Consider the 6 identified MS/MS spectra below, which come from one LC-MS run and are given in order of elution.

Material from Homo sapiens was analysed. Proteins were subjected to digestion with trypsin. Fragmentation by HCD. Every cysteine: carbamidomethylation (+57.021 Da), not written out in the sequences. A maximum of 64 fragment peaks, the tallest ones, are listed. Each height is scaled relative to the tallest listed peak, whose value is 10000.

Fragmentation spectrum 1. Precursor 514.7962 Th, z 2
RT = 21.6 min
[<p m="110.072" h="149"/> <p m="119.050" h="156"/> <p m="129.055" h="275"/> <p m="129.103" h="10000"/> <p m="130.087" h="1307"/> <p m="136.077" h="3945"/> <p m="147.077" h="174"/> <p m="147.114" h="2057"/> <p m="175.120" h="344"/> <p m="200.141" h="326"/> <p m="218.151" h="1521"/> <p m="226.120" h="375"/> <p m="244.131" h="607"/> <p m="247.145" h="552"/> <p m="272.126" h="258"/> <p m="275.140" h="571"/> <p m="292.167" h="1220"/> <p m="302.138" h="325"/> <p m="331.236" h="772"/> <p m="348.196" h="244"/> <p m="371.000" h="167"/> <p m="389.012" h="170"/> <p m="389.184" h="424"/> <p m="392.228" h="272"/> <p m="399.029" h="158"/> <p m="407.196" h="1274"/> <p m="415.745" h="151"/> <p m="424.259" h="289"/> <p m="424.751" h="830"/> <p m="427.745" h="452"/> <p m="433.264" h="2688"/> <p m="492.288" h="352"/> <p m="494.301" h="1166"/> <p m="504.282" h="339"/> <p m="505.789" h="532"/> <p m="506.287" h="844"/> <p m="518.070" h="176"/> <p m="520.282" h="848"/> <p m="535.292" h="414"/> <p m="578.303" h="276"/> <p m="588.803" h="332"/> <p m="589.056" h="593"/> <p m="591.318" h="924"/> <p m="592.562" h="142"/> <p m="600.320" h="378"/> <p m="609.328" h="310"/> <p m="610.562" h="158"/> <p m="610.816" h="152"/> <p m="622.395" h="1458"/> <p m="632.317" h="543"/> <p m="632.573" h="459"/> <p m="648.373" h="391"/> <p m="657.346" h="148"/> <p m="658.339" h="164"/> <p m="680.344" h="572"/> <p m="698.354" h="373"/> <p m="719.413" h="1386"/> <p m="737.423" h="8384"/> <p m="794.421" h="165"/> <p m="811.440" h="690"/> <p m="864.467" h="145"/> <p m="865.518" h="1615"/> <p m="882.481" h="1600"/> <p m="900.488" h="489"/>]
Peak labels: {"y_1-H2O": 129.103, "y_1-NH3": 130.087, "imm. Y": 136.077, "y_1": 147.114, "y_2-H2O": 200.141, "y_2": 218.151, "int. KD": 244.131, "b_2-NH3": 275.140, "b_2": 292.167, "y_3": 331.236, "int. YLA": 348.196, "b_3-H2O": 389.184, "b_3": 407.196, "y_7-H2O++": 424.259, "y_7-NH3++": 424.751, "y_7++": 433.264, "y_4": 494.301, "precursor-H2O++": 505.789, "precursor-NH3++": 506.287, "int. DKYL": 520.282, "b_4": 535.292, "y_5": 622.395, "b_5-H2O": 680.344, "b_5": 698.354, "y_6-H2O": 719.413, "y_6": 737.423, "b_6-NH3": 794.421, "b_6": 811.440, "b_7-H2O": 864.467, "y_7": 865.518, "b_7": 882.481}
Sequences that fit:
- YKDKYLAK	99%
Formula: C49H77N11O13

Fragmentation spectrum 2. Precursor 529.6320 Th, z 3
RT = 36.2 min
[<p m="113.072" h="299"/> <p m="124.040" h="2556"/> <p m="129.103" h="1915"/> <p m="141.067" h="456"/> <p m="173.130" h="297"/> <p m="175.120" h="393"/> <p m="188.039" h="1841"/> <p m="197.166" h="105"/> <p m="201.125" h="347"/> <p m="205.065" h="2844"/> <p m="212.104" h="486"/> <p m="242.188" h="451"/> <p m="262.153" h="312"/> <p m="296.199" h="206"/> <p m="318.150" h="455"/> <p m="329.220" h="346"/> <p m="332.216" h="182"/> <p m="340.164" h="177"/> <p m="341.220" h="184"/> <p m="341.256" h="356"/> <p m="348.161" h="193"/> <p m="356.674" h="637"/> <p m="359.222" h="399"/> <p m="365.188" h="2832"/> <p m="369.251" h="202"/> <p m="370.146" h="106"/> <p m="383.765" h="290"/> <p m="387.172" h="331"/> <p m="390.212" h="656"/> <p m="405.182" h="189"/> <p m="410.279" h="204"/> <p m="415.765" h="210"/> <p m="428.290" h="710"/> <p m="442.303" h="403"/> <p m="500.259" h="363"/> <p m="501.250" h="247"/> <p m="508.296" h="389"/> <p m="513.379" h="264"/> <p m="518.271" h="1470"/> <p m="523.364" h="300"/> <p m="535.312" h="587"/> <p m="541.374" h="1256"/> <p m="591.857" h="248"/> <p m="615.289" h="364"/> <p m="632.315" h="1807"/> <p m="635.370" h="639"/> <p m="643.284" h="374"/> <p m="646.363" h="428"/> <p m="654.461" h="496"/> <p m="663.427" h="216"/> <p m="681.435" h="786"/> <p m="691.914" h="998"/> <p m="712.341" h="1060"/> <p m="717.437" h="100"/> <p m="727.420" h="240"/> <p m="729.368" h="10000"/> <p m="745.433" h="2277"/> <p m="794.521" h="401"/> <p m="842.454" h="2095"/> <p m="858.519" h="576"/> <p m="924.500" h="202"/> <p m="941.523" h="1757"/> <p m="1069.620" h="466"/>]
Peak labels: {"b_2-CH4SO": 141.067, "int. IS-CO": 173.130, "y_1": 175.120, "int. IS": 201.125, "b_2": 205.065, "int. PN": 212.104, "int. LK": 242.188, "y_2": 262.153, "b_3": 318.150, "int. SLK": 329.220, "int. PNQ": 340.164, "int. LKV": 341.256, "int. M(+15.99)IS": 348.161, "y_6-NH3++": 356.674, "y_6++": 365.188, "b_4-H2O": 387.172, "y_3": 390.212, "b_4": 405.182, "int. SLKV": 428.290, "int. ISLK": 442.303, "b_5-H2O": 500.259, "y_4-NH3": 501.250, "precursor-CH4SO+++": 508.296, "b_5": 518.271, "b_10++": 535.312, "y_10++": 591.857, "y_5-NH3": 615.289, "y_5": 632.315, "y_11++": 635.370, "b_6": 646.363, "b_7-CH4SO": 681.435, "y_12++": 691.914, "y_6-NH3": 712.341, "a_7": 717.437, "b_7-H2O": 727.420, "y_6": 729.368, "b_7": 745.433, "b_8-CH4SO": 794.521, "y_7": 842.454, "b_8": 858.519, "y_8-NH3": 924.500, "y_8": 941.523, "b_10": 1069.620}
Sequences that fit:
- GM(+15.99)ISLKVIPNQQSR	99%
Formula: C67H119N21O21S

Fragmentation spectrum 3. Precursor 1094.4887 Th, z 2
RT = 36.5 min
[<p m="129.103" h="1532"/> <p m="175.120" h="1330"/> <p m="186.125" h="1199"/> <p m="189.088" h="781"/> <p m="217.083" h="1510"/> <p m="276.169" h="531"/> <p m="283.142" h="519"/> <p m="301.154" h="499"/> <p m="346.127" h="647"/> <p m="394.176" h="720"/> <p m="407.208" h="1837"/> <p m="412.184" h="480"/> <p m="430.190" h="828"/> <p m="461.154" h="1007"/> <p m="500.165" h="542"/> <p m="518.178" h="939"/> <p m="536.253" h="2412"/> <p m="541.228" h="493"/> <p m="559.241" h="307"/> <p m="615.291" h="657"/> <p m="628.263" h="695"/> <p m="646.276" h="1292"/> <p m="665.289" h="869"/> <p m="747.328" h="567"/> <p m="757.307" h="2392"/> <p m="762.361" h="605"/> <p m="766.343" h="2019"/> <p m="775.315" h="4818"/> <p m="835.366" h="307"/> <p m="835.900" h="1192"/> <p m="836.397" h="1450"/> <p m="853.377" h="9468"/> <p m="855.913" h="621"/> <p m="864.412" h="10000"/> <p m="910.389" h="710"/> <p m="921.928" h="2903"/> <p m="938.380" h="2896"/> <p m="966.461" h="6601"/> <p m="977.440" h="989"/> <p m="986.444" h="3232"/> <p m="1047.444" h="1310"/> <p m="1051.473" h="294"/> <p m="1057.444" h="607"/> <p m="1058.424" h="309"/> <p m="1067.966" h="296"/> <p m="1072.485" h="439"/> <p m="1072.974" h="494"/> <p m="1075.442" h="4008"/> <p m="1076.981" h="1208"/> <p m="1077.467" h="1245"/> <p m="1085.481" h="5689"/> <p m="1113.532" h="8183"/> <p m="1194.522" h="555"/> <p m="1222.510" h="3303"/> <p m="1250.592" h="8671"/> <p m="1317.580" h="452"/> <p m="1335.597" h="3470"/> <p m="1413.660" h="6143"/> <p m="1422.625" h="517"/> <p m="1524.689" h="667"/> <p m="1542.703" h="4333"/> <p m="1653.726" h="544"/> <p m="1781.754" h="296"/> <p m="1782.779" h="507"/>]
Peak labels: {"y_1": 175.120, "int. GK": 186.125, "a_2": 189.088, "b_2": 217.083, "y_2": 276.169, "int. DGK": 301.154, "b_3": 346.127, "y_3": 407.208, "b_4": 461.154, "b_5-H2O": 500.165, "b_5": 518.178, "y_4": 536.253, "b_6-H2O": 628.263, "b_6": 646.276, "b_7-H2O": 757.307, "y_6": 766.343, "b_7": 775.315, "y_7-H2O": 835.366, "y_13++": 835.900, "y_13++ iso1": 836.397, "y_7": 853.377, "y_14++": 864.412, "a_8": 910.389, "y_15++": 921.928, "b_8": 938.380, "y_8": 966.461, "y_16-H2O++": 977.440, "y_16++": 986.444, "a_9": 1047.444, "b_9": 1075.442, "precursor-H2O++": 1085.481, "y_9": 1113.532, "a_10": 1194.522, "b_10": 1222.510, "y_10": 1250.592, "b_11-H2O": 1317.580, "b_11": 1335.597, "y_11": 1413.660, "b_12": 1422.625, "y_12-H2O": 1524.689, "y_12": 1542.703, "b_15": 1781.754}
Sequences that fit:
- SEEDGKEYHFISTEEMTR	99%
Formula: C92H138N24O36S

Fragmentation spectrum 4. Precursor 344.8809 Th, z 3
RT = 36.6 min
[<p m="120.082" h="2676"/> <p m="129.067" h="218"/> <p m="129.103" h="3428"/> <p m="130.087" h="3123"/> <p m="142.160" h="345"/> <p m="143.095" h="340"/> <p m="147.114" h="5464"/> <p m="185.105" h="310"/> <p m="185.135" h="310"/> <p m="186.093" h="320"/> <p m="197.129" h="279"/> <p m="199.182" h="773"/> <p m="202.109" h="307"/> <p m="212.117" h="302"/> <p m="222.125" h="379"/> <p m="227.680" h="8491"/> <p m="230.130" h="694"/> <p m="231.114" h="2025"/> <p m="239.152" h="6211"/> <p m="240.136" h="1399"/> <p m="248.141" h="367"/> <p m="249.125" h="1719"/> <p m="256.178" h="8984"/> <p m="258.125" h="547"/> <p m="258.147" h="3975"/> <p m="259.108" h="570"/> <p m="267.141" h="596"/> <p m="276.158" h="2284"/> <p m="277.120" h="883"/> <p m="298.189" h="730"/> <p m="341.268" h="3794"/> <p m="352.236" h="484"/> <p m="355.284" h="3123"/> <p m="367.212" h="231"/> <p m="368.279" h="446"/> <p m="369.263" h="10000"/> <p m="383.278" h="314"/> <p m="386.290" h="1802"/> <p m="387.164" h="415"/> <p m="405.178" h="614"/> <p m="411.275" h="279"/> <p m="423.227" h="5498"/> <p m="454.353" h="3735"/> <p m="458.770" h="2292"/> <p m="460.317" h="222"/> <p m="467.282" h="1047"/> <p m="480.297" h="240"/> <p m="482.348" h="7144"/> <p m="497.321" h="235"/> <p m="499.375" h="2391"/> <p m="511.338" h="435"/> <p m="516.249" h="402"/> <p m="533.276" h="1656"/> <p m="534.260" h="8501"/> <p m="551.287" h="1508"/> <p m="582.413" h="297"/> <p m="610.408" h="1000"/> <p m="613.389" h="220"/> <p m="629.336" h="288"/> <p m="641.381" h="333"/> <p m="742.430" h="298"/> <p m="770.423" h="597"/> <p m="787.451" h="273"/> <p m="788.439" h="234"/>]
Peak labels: {"imm. F": 120.082, "y_1-H2O": 129.103, "y_1-NH3": 130.087, "y_1": 147.114, "b_3++": 185.135, "y_3++": 212.117, "b_2-NH3": 239.152, "int. FE-CO": 249.125, "b_2": 256.178, "y_2-H2O": 258.147, "int. FE-H2O": 259.108, "y_4-H2O++": 267.141, "y_2": 276.158, "int. FE": 277.120, "a_3": 341.268, "b_3-NH3": 352.236, "b_3": 369.263, "int. RLI": 383.278, "int. QFE": 405.178, "y_3": 423.227, "a_4": 454.353, "y_7-NH3++": 458.770, "y_7++": 467.282, "b_4": 482.348, "int. RLIQ": 511.338, "y_4-H2O": 533.276, "y_4-NH3": 534.260, "y_4": 551.287, "a_5": 582.413, "b_5": 610.408}
Sequences that fit:
- VRLIQFEK	99%
Formula: C48H81N13O12

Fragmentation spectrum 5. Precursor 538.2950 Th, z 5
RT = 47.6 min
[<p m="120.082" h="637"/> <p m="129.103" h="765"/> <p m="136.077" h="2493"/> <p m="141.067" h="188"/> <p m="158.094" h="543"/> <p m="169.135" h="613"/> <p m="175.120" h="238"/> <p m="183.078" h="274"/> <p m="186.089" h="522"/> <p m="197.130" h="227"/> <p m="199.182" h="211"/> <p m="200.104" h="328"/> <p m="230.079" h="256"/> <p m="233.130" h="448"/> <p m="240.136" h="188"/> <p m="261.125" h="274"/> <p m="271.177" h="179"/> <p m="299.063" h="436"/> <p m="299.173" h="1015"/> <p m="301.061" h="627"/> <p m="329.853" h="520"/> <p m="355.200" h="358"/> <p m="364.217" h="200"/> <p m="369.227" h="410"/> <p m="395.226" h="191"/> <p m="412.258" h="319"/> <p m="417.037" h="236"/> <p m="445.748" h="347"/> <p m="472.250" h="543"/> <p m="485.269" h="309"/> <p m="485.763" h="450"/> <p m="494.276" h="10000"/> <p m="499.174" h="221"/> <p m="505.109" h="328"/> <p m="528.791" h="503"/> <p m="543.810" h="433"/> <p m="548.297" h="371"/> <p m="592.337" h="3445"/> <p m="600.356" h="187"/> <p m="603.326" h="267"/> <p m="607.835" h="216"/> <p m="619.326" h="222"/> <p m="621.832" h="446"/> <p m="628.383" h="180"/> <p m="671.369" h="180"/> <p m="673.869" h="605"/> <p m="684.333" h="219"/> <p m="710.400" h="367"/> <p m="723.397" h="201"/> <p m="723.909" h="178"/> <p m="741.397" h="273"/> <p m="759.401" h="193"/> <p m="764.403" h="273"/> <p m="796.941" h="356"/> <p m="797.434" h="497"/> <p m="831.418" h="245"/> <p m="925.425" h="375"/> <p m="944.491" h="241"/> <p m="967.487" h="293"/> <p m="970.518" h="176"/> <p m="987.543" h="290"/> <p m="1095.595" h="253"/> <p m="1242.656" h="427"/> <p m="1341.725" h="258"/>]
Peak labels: {"imm. F": 120.082, "imm. Y": 136.077, "a_2": 158.094, "int. PV-CO": 169.135, "y_1": 175.120, "b_2": 186.089, "int. PV": 197.130, "int. YP-CO": 233.130, "int. YP": 261.125, "a_3": 271.177, "b_3": 299.173, "y_8+++": 329.853, "int. PEK": 355.200, "y_6++": 364.217, "y_3": 369.227, "y_10+++": 395.226, "b_4": 412.258, "y_7++": 445.748, "y_8-H2O++": 485.269, "y_8-NH3++": 485.763, "y_8++": 494.276, "y_9++": 543.810, "b_10++": 548.297, "y_10++": 592.337, "int. PYTTR": 619.326, "b_11++": 621.832, "b_12++": 671.369, "y_11++": 673.869, "y_6-NH3": 710.400, "y_12++": 723.397, "b_7": 741.397, "y_19+++": 759.401, "int. PEKFVY": 764.403, "y_13++": 796.941, "b_9": 967.487, "y_8-NH3": 970.518, "y_8": 987.543, "b_10": 1095.595, "b_11": 1242.656, "b_12": 1341.725}
Sequences that fit:
- NALLSQNPEKFVYPVPYTTRPPR	99%
Formula: C124H191N33O34

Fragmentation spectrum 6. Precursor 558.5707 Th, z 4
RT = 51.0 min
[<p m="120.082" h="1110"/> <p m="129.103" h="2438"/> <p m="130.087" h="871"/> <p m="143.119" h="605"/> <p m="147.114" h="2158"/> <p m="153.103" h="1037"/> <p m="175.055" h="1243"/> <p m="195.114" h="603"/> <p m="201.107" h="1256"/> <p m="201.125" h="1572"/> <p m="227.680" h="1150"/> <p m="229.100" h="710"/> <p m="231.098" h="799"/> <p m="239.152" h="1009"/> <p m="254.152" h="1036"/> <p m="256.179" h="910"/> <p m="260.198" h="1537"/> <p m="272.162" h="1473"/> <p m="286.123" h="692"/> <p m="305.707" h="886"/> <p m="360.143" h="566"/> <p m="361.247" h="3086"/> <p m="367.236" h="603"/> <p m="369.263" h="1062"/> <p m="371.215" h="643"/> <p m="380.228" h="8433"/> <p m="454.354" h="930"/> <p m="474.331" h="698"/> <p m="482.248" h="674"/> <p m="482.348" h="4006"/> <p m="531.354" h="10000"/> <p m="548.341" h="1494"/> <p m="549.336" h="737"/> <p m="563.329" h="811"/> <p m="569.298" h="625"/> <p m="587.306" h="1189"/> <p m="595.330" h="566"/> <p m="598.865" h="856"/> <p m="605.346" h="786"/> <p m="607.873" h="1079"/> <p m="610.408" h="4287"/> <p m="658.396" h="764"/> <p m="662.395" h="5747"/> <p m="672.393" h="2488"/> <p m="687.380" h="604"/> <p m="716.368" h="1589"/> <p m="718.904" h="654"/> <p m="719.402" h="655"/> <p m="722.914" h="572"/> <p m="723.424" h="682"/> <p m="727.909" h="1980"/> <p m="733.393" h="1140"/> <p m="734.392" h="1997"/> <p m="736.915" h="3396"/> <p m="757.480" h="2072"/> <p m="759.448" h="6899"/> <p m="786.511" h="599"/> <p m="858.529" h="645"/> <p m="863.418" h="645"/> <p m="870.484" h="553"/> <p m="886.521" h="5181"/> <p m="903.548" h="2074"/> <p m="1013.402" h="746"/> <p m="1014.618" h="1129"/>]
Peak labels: {"imm. F": 120.082, "y_1-H2O": 129.103, "y_1-NH3": 130.087, "y_1": 147.114, "int. PM-CO": 201.107, "int. VT": 201.125, "int. PM": 229.100, "int. TE": 231.098, "b_2-NH3": 239.152, "int. GIT-H2O": 254.152, "b_2": 256.179, "y_2": 260.198, "int. GIT": 272.162, "int. PMG": 286.123, "b_5++": 305.707, "int. TEE": 360.143, "y_3": 361.247, "b_3": 369.263, "y_7++": 380.228, "a_4": 454.354, "y_4": 474.331, "b_4": 482.348, "y_5": 531.354, "b_9-H2O++": 548.341, "b_10-H2O++": 598.865, "b_10++": 607.873, "b_5": 610.408, "y_6": 662.395, "b_11++": 672.393, "b_12-H2O++": 727.909, "b_12++": 736.915, "b_6": 757.480, "y_7": 759.448, "a_7": 858.529, "y_8-H2O": 870.484, "b_7": 886.521, "b_8": 1014.618}
Sequences that fit:
- VRLIQFEKVTEEPMGITLK	99%
Formula: C101H171N25O29S